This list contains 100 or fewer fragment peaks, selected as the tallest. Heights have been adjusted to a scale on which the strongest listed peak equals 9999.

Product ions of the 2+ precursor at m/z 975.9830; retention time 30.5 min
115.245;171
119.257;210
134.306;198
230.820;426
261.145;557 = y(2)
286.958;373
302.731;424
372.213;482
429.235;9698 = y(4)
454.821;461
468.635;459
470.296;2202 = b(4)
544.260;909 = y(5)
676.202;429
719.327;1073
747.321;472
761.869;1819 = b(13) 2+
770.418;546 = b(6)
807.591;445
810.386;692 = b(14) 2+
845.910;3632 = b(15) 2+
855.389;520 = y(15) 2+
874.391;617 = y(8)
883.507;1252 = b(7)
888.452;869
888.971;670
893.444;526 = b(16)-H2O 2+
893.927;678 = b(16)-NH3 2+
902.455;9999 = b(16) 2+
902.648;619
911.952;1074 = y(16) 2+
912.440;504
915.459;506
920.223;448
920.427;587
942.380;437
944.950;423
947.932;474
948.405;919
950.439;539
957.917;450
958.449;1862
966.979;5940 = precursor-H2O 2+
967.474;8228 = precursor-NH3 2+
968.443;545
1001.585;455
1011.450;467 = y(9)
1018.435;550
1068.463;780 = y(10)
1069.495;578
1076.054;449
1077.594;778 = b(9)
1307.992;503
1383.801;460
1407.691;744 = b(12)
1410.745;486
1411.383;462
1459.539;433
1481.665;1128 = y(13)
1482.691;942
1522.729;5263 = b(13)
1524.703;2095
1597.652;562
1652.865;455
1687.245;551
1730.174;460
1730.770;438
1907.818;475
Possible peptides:
1. KLIDHYLGHNSEDPALE, probability 99%
Modified residues: none | Monoisotopic mass: 1949.9483 Da | Error: +1.6 ppm

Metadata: The peptide ions were fragmented by HCD. Sample: chemically synthesised peptides.